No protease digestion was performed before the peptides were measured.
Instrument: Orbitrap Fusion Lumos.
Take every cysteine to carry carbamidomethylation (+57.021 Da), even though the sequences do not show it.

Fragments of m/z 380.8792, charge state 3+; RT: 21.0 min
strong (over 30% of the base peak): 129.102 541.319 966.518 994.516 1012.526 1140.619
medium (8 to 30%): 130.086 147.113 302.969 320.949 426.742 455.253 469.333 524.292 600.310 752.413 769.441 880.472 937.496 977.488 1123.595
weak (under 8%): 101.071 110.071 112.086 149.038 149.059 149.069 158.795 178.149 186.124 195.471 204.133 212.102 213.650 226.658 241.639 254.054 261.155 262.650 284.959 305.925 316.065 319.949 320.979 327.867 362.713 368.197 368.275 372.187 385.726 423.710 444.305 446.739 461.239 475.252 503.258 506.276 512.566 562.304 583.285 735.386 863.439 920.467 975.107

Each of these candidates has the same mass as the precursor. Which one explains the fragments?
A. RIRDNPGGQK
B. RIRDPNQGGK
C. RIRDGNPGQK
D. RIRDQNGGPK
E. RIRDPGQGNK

Candidate B. Ion matches (b and y): 6 for A, 11 for B, 5 for C, 5 for D and 8 for E.

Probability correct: 99%
Peak labels:
1140.62,precursor+
541.32,b4+
994.52,b9+
129.10,y1-H2O+
966.52,y9-H2O+
752.41,b6+
937.50,b8+
524.29,b4-NH3+
977.49,b9-NH3+
880.47,b7+
600.31,y6+
130.09,y1-NH3+
147.11,y1+
920.47,b8-NH3+
204.13,y2+
863.44,b7-NH3+
735.39,b6-NH3+
372.19,y4-NH3+
261.16,y3+
186.12,y2-H2O+
368.20,b6-NH3++
212.10,PN internal
583.29,y6-NH3+
101.07,imm(Q)
213.65,b3++
262.65,b4-NH3++
503.26,y5+
112.09,imm(R-NH3)